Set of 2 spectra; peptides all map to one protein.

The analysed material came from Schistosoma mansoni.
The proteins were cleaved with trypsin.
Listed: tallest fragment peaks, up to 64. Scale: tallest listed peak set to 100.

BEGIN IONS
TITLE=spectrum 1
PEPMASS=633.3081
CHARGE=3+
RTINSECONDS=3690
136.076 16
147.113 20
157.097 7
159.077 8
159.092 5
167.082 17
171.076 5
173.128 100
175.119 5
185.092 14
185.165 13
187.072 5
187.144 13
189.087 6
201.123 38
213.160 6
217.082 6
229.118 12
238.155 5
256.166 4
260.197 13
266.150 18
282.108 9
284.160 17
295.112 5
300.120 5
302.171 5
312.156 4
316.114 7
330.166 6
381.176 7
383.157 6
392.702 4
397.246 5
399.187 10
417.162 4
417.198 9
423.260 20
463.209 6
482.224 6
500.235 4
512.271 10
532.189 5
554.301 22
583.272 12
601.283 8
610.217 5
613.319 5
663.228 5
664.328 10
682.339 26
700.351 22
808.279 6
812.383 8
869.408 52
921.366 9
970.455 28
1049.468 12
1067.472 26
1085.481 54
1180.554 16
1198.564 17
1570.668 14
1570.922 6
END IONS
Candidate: SLTDPSVLDTGEEMYIK, high, 99%
Annotated peaks: 173.128 [a2]; 1085.481 [y9]; 869.408 [y7]; 201.123 [b2]; 970.455 [y8]; 682.339 [b7-18]; 1067.472 [y9-18]; 554.301 [y4]; 700.351 [b7]; 147.113 [y1]; 423.260 [y3]; 1198.564 [y10]; 284.160 [b3-18]; 167.082 [int. PS-18]; 136.076 [immonium Y]; 1180.554 [y10-18]; 185.092 [int. PS]; 260.197 [y2]; 185.165 [int. VL-28]; 229.118 [int. LD]; 583.272 [b6-18]; 399.187 [b4-18]; 512.271 [int. PSVLD]; 282.108 [int. DPS-18]; 417.198 [b4]; 812.383 [y6]; 159.077 [int. TG]; 601.283 [b6]; 316.114 [int. GEE]; 157.097 [int. PS-28]; 217.082 [int. TD]; 330.166 [int. LTD]; 213.160 [int. VL]; 189.087 [int. TD-28]; 397.246 [int. PSVL]; 295.112 [int. MY]; 302.171 [b3]; 187.072 [int. GE]; 300.120 [int. DPS]; 613.319 [int. PSVLDT]; 312.156 [int. LTD-18]; 417.162 [int. TGEE]

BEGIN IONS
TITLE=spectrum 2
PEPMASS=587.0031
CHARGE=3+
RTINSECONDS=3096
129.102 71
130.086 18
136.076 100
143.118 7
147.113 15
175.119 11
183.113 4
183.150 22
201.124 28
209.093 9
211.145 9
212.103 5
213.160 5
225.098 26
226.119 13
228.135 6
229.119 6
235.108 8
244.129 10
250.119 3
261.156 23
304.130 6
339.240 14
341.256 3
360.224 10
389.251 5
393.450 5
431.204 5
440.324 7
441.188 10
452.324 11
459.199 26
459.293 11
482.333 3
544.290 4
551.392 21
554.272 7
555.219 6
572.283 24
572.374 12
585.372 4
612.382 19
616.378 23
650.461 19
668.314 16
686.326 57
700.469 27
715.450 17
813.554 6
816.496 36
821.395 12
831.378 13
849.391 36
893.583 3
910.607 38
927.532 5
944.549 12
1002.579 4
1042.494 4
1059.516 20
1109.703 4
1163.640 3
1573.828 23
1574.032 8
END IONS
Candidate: HSSFINYPIKLVVNK, high, 99%
Annotated peaks: 136.076 [immonium Y]; 129.102 [y1-18]; 686.326 [b6]; 910.607 [y8]; 849.391 [b7]; 700.469 [y6]; 459.199 [b4]; 225.098 [b2]; 572.283 [b5]; 261.156 [y2]; 183.150 [int. PI-28]; 551.392 [int. PIKLV]; 1059.516 [b9]; 650.461 [int. PIKLVV]; 130.086 [y1-17]; 668.314 [b6-18]; 147.113 [y1]; 339.240 [int. PIK]; 831.378 [b7-18]; 572.374 [y5]; 821.395 [a7]; 459.293 [y4]; 452.324 [int. PIKL]; 360.224 [y3]; 244.129 [y2-17]; 441.188 [b4-18]; 211.145 [int. PI]; 235.108 [int. SF]; 554.272 [b5-18]; 440.324 [int. KLVV]; 813.554 [y7]; 228.135 [int. IN]; 431.204 [a4]; 213.160 [int. LV]; 1042.494 [b9-17]; 544.290 [a5]; 893.583 [y8-17]; 341.256 [int. KLV]
Probably co-isolated: DLQTVNLTLR, 2+, precursor 586.84. Ions: 175.119 [y1]; 229.119 [b2]; 389.251 [y3]; 616.378 [y5]; 715.450 [y6]; 816.496 [y7]; 944.549 [y8]

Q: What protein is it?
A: Putative heat shock protein (A0A3Q0KHG3).

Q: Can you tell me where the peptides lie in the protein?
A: SLTDPSVLDTGEEMYIK (57-73), HSSFINYPIKLVVNK (204-218).

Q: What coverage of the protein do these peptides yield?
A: 32 out of 718 residues (4%).